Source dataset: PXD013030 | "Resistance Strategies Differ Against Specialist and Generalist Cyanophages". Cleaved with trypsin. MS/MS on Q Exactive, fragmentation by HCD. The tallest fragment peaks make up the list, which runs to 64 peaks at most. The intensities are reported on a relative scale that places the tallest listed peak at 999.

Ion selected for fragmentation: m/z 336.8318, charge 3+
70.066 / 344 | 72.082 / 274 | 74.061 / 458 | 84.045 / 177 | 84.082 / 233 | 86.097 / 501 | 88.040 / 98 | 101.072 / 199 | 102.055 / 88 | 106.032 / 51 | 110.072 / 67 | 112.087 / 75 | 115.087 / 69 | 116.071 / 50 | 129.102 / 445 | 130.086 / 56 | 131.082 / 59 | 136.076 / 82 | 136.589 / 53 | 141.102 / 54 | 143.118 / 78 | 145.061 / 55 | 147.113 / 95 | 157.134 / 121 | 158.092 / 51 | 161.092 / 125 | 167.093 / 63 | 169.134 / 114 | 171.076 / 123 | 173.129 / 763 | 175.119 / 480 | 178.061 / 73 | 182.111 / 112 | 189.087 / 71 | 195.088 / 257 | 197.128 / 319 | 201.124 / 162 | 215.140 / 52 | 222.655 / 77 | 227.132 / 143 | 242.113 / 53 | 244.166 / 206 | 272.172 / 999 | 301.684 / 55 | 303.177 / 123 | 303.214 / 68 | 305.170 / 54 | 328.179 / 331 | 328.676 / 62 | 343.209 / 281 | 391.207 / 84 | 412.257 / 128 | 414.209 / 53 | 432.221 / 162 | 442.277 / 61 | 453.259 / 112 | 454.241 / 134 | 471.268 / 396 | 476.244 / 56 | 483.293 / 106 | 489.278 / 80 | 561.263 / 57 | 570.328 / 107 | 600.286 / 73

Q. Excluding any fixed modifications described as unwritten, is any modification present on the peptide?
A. Negative.

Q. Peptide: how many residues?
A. Length: 10 residues.

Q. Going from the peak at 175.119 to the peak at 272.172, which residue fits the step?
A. With a residue mass of 97.053, proline (P) matches the gap of 97.053.

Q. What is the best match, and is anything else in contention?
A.
1) GHPVSGSDPR, 0.90

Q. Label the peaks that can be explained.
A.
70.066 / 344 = P immonium | 72.082 / 274 = V immonium | 74.061 / 458 = ? | 84.045 / 177 = ? | 84.082 / 233 = ? | 86.097 / 501 = ? | 88.040 / 98 = D immonium | 101.072 / 199 = ? | 102.055 / 88 = ? | 106.032 / 51 = ? | 110.072 / 67 = H immonium | 112.087 / 75 = R-NH3 immonium | 115.087 / 69 = ? | 116.071 / 50 = ? | 129.102 / 445 = ? | 130.086 / 56 = ? | 131.082 / 59 = ? | 136.076 / 82 = ? | 136.589 / 53 = y2(2+) | 141.102 / 54 = ? | 143.118 / 78 = ? | 145.061 / 55 = ? | 147.113 / 95 = ? | 157.134 / 121 = ? | 158.092 / 51 = y1-NH3 | 161.092 / 125 = ? | 167.093 / 63 = a2 | 169.134 / 114 = ? | 171.076 / 123 = ? | 173.129 / 763 = ? | 175.119 / 480 = y1 | 178.061 / 73 = ? | 182.111 / 112 = ? | 189.087 / 71 = ? | 195.088 / 257 = b2 | 197.128 / 319 = ? | 201.124 / 162 = ? | 215.140 / 52 = ? | 222.655 / 77 = ? | 227.132 / 143 = ? | 242.113 / 53 = ? | 244.166 / 206 = ? | 272.172 / 999 = y2 | 301.684 / 55 = ? | 303.177 / 123 = ? | 303.214 / 68 = ? | 305.170 / 54 = ? | 328.179 / 331 = ? | 328.676 / 62 = ? | 343.209 / 281 = ? | 391.207 / 84 = b4 | 412.257 / 128 = ? | 414.209 / 53 = ? | 432.221 / 162 = ? | 442.277 / 61 = ? | 453.259 / 112 = ? | 454.241 / 134 = ? | 471.268 / 396 = ? | 476.244 / 56 = ? | 483.293 / 106 = ? | 489.278 / 80 = ? | 561.263 / 57 = ? | 570.328 / 107 = ? | 600.286 / 73 = ?

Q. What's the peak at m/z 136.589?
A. Assignment for m/z 136.589: y2(2+), i.e. the last 2 residues (PR), charge 2+.

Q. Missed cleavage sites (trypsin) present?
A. No missed sites.

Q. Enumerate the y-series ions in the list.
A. y1 and y2.